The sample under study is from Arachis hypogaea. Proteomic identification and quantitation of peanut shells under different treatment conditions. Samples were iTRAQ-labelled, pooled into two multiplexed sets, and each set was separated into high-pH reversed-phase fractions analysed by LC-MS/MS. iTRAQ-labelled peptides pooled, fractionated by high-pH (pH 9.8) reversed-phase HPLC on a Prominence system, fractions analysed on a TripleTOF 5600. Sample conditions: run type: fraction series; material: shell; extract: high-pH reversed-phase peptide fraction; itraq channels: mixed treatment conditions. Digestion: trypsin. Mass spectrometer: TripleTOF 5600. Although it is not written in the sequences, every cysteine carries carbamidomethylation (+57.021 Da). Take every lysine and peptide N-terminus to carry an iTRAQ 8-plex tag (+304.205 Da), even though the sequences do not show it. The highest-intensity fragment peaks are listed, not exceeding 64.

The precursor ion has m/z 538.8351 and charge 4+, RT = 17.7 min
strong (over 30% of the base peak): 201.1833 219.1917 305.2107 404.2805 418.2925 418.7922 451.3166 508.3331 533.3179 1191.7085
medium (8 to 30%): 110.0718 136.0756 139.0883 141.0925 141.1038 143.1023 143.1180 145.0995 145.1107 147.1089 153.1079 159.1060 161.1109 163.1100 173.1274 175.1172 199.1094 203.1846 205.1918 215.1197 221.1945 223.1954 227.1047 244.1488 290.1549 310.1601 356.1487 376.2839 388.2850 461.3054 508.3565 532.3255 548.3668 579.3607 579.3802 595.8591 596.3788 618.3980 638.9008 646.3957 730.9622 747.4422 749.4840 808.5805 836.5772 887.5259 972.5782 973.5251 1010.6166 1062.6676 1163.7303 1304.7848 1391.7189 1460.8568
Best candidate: VKPEEIVGIAGK
Confidence: 99%
Molecular formula: C77[13C]21H170N23[15N]3O26
Theoretical neutral mass: 2151.3395 Da
Share of listed intensity explained: 36%
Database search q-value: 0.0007
Protein match: NADH dehydrogenase [ubiquinone] iron-sulfur protein 1, mitochondrial (Ahy_A03g011295, A0A445DQB8)
Species: Arachis hypogaea
Order not shown by the fragments: P3-E4
Marked peaks:
y1+	451.3166
y2+	508.3331
y3+	579.3802
y5+	749.4840
b1+	404.2805
b2+	836.5772
b2++	418.7922
b4+	1062.6676
b5+	1191.7085
b6+	1304.7848
b8++	730.9622
a1+	376.2839
a2+	808.5805
tag ion	305.2107